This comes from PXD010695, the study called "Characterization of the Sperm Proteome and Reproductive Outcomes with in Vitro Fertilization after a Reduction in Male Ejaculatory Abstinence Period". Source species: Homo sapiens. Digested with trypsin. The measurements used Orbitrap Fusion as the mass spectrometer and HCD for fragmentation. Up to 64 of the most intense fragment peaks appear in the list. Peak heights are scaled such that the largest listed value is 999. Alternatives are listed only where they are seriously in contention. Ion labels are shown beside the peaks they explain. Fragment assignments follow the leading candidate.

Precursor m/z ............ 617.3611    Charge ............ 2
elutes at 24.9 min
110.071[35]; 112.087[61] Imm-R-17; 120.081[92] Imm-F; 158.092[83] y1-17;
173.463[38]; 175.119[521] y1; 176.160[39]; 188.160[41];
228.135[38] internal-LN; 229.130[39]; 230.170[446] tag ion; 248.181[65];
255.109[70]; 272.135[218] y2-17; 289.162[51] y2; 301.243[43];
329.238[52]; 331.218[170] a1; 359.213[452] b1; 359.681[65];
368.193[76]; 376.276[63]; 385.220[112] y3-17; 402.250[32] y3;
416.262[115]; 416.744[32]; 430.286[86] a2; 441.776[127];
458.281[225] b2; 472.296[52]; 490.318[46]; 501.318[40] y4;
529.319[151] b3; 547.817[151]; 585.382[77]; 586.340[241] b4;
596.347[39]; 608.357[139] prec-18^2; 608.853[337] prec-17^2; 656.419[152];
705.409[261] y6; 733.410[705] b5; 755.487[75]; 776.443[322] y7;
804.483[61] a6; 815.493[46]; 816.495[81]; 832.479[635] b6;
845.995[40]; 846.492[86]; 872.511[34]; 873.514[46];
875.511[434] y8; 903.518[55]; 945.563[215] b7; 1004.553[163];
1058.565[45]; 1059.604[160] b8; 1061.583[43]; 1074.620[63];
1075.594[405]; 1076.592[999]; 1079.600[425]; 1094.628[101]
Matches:
1) [TMT6plex]-EVAGFVLNR (confidence 99%)
Modifications: a TMT 6/10/11-plex tag on the N-terminus | Error: -0.3 ppm | Protein: Lambda-crystallin homolog (CRYL1, Q9Y2S2) | Residues: 189-197 | Species: Homo sapiens | Neutral mass: 1232.708 Da